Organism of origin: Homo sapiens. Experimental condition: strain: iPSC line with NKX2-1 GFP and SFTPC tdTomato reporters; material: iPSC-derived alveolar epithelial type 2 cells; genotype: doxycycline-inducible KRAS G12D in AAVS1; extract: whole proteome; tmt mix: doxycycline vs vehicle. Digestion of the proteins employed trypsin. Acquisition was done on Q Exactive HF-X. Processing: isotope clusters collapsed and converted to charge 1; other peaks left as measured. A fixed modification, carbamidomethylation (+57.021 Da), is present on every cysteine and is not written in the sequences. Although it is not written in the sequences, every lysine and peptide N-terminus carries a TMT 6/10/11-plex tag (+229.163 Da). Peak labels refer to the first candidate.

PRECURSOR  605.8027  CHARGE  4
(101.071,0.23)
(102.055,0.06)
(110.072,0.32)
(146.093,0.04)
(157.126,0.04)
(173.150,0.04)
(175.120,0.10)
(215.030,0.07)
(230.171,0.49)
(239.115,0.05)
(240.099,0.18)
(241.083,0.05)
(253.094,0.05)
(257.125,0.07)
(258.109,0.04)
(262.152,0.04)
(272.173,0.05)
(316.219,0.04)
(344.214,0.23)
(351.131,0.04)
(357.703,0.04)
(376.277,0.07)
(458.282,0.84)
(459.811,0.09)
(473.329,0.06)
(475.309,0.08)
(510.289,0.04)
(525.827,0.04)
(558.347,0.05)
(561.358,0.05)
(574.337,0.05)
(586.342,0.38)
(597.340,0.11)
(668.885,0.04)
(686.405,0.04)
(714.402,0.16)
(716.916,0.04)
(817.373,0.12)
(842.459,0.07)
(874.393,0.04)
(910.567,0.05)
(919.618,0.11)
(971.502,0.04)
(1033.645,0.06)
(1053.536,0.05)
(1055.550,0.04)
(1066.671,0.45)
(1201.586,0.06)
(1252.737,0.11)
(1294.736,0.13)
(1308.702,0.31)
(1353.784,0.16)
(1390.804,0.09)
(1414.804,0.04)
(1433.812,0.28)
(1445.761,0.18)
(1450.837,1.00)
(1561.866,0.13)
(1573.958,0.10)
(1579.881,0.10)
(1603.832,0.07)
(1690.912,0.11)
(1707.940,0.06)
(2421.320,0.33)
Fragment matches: {"y1 +K": 376.277, "y3 +NA": 561.358, "y4²⁺ +K": 459.811, "y5 +N(deam)": 1033.645, "y6²⁺ +C": 597.340, "y7 +D": 1308.702, "y8 +H": 1445.761, "y10 +GT": 1603.832, "b1 +N": 344.214, "b5": 817.373, "b6 +G": 874.393, "a1": 316.219, "immonium H": 110.072, "tag ion": 230.171}
First choice: NPCTDGTHDCN(deam)KNAK
Conf.: high, 99%
Formula: C90[13C]12H165N26[15N]3O34S2; Mass error: -0.5 ppm; Explained intensity: 25%; Cleavages seen: 10 of 14; Organism: Homo sapiens; Precursor neutral mass: 2419.182 Da